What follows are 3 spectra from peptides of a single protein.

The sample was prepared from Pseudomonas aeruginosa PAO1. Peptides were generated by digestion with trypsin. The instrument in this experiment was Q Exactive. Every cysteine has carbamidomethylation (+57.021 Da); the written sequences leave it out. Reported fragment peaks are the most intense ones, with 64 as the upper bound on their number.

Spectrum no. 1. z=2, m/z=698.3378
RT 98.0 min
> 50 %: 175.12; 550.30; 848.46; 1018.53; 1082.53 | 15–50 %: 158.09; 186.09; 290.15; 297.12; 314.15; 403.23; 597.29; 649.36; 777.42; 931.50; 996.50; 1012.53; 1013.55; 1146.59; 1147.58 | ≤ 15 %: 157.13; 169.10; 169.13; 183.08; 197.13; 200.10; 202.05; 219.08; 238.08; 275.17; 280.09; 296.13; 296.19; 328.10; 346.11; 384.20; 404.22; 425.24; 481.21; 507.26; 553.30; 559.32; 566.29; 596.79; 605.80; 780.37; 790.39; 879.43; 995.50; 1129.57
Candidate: NAQSM(ox)AQVFLDR (confident)
Ion assignments:
mz,ion
158.09,a2
175.12,y1
186.09,b2
200.10,int(AQ)
219.08,int(M(ox)A)
290.15,y2
296.13,b3-H2O
297.12,b3-NH3
314.15,b3
403.23,y3
550.30,y4
596.79,y10-H2O 2+
605.80,y10 2+
649.36,y5
777.42,y6
848.46,y7
931.50,y8-CH4SO
995.50,y8
1018.53,y9-CH4SO
1082.53,y9
1146.59,y10-CH4SO

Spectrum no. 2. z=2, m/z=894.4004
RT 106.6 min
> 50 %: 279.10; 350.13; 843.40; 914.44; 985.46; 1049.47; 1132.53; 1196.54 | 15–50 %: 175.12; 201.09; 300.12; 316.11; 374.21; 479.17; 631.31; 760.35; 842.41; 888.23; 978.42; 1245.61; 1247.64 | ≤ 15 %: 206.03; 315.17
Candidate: YDAELFAAM(ox)EQEAQR (confident)
Ion assignments:
mz,ion
175.12,y1
201.09,int(AE)
279.10,b2
316.11,int(DAE)
350.13,b3
374.21,y3
479.17,b4
631.31,y5
760.35,y6
843.40,y7-CH4SO
978.42,y8
985.46,y9-CH4SO
1049.47,y9
1132.53,y10-CH4SO
1196.54,y10

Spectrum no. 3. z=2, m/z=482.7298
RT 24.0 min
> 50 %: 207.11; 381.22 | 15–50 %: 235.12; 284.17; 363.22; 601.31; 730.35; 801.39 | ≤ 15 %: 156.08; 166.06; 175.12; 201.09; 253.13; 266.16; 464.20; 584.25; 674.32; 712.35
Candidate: YAEGYPHK (confident)
Ion assignments:
mz,ion
201.09,int(AE)
207.11,a2
235.12,int(PH)
266.16,y2-H2O
284.17,y2
363.22,y3-H2O
381.22,y3
601.31,y5
712.35,y6-H2O
730.35,y6
801.39,y7

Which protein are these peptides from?
Serine hydroxymethyltransferase 3 (glyA3, Q9HVI7).

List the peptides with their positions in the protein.
YDAELFAAMEQEAQR (11-25), YAEGYPHK (55-62), NAQSMAQVFLDR (293-304).

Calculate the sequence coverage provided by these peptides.
Together they cover 35 out of 417 residues (8%).